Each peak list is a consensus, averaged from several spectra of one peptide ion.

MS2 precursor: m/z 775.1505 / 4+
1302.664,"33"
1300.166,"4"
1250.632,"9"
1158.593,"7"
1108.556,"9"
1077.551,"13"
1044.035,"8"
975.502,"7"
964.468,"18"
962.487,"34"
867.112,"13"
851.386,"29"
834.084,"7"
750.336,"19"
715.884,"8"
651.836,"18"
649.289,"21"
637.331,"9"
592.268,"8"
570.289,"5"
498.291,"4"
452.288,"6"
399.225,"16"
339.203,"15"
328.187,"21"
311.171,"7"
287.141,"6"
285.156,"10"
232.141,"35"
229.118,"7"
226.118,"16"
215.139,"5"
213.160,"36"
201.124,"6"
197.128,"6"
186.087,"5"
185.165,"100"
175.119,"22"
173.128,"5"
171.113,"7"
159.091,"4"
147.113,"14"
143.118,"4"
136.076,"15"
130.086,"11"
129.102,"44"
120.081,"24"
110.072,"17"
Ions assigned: 175.119 (y1 +R); 232.141 (y2 +G); 592.268 (y6); 649.289 (y7 +G); 750.336 (y8 +T); 851.386 (y9 +T); 964.468 (y10 +L); 1077.551 (y11 +L); 1302.664 (y13 +PQ); 651.836 (y13++); 715.884 (y14++ +K); 975.502 (y18++); 1044.035 (y19++ +H); 1108.556 (y20++ +E); 962.487 (y27+++); 213.160 (b2 +LV); 328.187 (b3 +D); 399.225 (b4 +A); 498.291 (b5 +V); 185.165 (a2); 143.118 (int(AV-CO)); 171.113 (int(AV)); 197.128 (int(LT-H2O)); 201.124 (int(VE-CO)); 215.139 (int(LT)); 226.118 (int(PQ)); 229.118 (int(VE)); 339.203 (int(PQL)); 452.288 (int(PQLL)); 110.072 (imm. H); 136.076 (imm. Y)
Best match: LVDAVVN[+0.9840]AVEHYNEIKPQLLTTGGTSDGR
Confidence: fairly high, 95%
Modifications: deamidation on N7; Molecular formula: C134H217N37O47; Intensity explained: 75%; Bond coverage: 17 of 28; Source protein: Succinyl-diaminopimelate desuccinylase (dapE, P0AED7); Residues: 300-328

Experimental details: The material is from Escherichia coli. Ions fragmented via HCD.